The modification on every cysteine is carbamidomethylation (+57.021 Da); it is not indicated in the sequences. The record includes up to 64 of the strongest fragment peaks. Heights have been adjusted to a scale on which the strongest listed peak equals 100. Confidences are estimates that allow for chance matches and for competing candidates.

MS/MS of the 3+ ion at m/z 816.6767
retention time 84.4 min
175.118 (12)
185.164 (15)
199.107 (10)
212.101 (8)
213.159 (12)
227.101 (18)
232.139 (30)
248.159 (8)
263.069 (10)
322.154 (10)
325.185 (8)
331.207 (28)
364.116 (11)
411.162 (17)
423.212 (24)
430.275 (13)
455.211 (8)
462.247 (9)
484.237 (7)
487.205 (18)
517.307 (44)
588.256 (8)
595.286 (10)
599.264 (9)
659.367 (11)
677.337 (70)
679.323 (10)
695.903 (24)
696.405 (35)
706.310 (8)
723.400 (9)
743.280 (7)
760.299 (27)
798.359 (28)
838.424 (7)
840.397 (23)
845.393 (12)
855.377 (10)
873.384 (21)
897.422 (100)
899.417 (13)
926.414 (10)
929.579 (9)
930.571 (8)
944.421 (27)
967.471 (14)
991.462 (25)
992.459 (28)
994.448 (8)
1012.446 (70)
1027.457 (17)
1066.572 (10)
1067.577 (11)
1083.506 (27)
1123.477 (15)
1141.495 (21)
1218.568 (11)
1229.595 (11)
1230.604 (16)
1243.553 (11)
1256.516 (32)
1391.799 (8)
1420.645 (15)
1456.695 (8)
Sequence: WYHTGDIATM(ox)DEDGYCSVVGR - 99%
Modified residues: oxidation on M10
Mass error: -3.1 ppm
Intensity explained: 56%
Bond coverage: 16 of 20
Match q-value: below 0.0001
Residues whose order the peaks leave open: W1-H3, G5-D6, T9-M10
Peak identities: y1 at 175.118, y2 at 232.139, internal M(ox)D at 263.069, a2 at 322.154, y3 at 331.207, internal TM(ox)D at 364.116, internal HTGD at 411.162, y4 at 430.275, b3 at 487.205, y5 at 517.307, b4 at 588.256, y6 at 677.337, b6 at 760.299, y7 at 840.397, a7 at 845.393, b7-H2O at 855.377, b7 at 873.384, y8 at 897.422, b8-H2O at 926.414, b8 at 944.421, y9 at 1012.446, b9-H2O at 1027.457, y10-H2O at 1123.477, y10 at 1141.495, y11 at 1256.516

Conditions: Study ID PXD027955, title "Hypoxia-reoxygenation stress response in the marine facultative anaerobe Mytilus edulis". The sample is from Mytilus edulis. Experimental condition: material: digestive gland mitochondria; extract: phosphoprotein enrichment; treatment: hypoxia-reoxygenation (10 min anoxia, 15 min reoxygenation). Proteins were proteolysed with trypsin. The mass spectrometer was Q Exactive.